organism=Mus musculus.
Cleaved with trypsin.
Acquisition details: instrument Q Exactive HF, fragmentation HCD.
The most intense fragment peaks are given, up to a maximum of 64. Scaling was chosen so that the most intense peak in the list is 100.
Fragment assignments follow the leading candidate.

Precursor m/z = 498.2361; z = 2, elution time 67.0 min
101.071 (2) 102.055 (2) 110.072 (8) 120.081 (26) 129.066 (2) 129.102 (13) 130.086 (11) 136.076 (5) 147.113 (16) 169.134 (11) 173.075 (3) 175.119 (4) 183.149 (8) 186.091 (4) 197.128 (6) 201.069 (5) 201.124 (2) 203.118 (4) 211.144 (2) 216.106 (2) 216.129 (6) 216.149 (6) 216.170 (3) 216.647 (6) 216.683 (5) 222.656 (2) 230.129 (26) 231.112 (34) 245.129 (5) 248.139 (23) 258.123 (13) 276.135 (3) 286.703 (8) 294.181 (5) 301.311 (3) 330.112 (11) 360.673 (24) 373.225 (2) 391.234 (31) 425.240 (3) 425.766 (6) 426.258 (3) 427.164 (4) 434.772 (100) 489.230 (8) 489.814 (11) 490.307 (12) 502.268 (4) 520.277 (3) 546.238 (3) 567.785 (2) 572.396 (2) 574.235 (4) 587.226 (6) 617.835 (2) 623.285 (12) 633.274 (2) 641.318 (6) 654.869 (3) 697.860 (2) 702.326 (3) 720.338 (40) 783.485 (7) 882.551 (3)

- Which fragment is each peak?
  147.113 y1 +K | 294.181 y2 +F | 391.234 y3 +P | 520.277 y4 +E | 623.285 y5 +C | 720.338 y6 +P | 360.673 y6^2+ | 276.135 b2 +QF | 129.102 y1-H2O | 130.086 y1-NH3 | 373.225 y3-H2O | 502.268 y4-H2O | 702.326 y6-H2O | 258.123 b2-H2O | 587.226 b5-H2O | 101.071 a1 | 248.139 a2 | 489.230 p-H2O^2+ | 330.112 internal PCE | 427.164 internal PCEP | 574.235 internal PCEPF | 102.055 E immonium | 120.081 F immonium

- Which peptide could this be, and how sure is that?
  QFPCEPFK (prob. 99%)

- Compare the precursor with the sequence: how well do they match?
  theoretical_mz=498.2364; error=-0.6 ppm.

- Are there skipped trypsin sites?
  None present.

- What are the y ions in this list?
  y1, y2, y3, y4, y5 and y6.